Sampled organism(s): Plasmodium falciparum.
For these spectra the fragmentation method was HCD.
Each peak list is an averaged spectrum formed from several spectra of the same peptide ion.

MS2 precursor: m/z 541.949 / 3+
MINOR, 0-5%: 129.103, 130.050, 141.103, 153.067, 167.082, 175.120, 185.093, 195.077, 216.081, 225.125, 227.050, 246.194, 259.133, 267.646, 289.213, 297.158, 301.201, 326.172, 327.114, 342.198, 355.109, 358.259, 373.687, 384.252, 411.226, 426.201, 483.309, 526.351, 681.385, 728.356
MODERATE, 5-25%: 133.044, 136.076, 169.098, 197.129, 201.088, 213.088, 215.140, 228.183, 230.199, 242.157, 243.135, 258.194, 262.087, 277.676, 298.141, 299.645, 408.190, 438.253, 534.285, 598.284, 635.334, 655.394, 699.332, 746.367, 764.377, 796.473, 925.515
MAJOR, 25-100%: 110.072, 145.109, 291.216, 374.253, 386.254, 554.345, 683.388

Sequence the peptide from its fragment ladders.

The uncharged mass of the precursor at m/z 541.949 (3+) is 1622.825 Da.

y ladder from the C-terminus, baseline water + proton = 19.018:
y1 291.216: +272.198 = K(+144.10)
y2 438.253: +147.037 = M(+15.99)
y 598.284: +160.031 = a mass that would fit C + G
y 699.332: +101.048 = T
Last y -> MH+ (whole peptide): 924.50 = an unresolved gap

Beginning at a proton (1.007), read the b ions from the N-terminus:
b1 258.194: +257.187 = L/I with the terminal +144.10
b2 386.254: +128.060 = Q
b3 483.309: +97.055 = P
b4 554.345: +71.036 = A
b5 683.388: +129.043 = E
b6 796.473: +113.085 = L/I
b7 925.515: +129.042 = E

These singly charged ions give only part of the sequence: (itraq4)-LQPAELET[160.031]M(ox)K(itraq4). L = Leu or Ile.

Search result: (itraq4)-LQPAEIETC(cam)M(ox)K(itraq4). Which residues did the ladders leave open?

C(cam) weighs 160.031, for the gap of 160.031.
The whole peptide comes to 1622.825 Da, against 1622.825 measured.

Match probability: 99%
Ions assigned: 291.216 y1, 438.253 y2, 598.284 y3, 299.645 y3^2, 699.332 y4, 258.194 b1, 386.254 b2, 483.309 b3, 554.345 b4, 683.388 b5, 796.473 b6, 925.515 b7, 374.253 y2-64, 534.285 y3-64, 267.646 y3-64^2, 635.334 y4-64, 764.377 y5-64, 230.199 a1, 358.259 a2, 526.351 a4, 655.394 a5, 141.103 int. PA-28, 169.098 int. PA, 201.088 int. AE, 215.140 int. EI-28, 225.125 int. EI-18, 243.135 int. EI, 262.087 int. TC(cam), 297.158 int. QPA, 298.141 int. PAE, 411.226 int. PAEI, 426.201 int. QPAE, 133.044 C(cam) immonium, 145.109 tag ion